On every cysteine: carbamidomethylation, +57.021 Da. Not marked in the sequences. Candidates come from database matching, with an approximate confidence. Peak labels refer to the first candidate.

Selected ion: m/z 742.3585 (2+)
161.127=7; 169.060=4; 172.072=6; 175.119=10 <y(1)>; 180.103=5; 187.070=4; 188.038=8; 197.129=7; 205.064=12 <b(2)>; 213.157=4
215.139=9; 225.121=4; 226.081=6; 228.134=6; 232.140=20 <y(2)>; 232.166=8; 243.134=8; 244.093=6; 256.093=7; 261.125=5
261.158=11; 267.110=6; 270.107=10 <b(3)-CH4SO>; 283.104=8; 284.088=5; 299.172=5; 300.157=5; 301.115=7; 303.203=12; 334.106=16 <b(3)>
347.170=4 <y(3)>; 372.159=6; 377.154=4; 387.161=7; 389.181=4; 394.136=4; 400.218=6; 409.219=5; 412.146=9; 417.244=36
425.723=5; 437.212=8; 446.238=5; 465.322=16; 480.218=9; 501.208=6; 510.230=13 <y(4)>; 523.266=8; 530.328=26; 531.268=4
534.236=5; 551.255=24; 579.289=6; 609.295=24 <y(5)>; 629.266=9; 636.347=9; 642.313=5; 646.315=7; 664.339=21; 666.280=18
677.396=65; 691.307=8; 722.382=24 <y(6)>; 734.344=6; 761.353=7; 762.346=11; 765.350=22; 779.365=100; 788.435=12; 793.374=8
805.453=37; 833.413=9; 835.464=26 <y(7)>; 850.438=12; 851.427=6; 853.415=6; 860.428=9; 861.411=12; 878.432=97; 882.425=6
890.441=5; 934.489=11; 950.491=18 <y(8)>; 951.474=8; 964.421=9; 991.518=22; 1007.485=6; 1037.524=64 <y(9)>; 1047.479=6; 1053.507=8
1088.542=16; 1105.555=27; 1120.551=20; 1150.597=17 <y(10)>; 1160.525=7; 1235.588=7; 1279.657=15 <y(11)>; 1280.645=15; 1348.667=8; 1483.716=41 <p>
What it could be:
1. GM[+15.9949]ELSDLIVYDGR, confident, 99%
Mods: oxidation on M2
Formula: C63H102N16O23S
Explained intensity: 23%
Bond coverage: 11 of 12
Measured neutral mass: 1482.702 Da
Order not shown by the fragments: G1-M2

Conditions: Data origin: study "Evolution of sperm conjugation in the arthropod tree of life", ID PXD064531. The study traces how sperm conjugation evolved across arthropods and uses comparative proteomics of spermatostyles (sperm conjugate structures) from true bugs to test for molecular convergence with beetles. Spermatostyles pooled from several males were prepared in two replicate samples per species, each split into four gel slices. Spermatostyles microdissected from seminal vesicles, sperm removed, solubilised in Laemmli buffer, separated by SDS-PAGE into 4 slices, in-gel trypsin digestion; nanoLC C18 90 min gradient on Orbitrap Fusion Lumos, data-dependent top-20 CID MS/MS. Sample conditions: organism: Cuerna striata; material: spermatostyles (pooled from several males); extract: SDS-PAGE gel slice, in-gel tryptic digest; fraction: gel slice 3. Cleaved with trypsin. Instrument used: Orbitrap Fusion Lumos.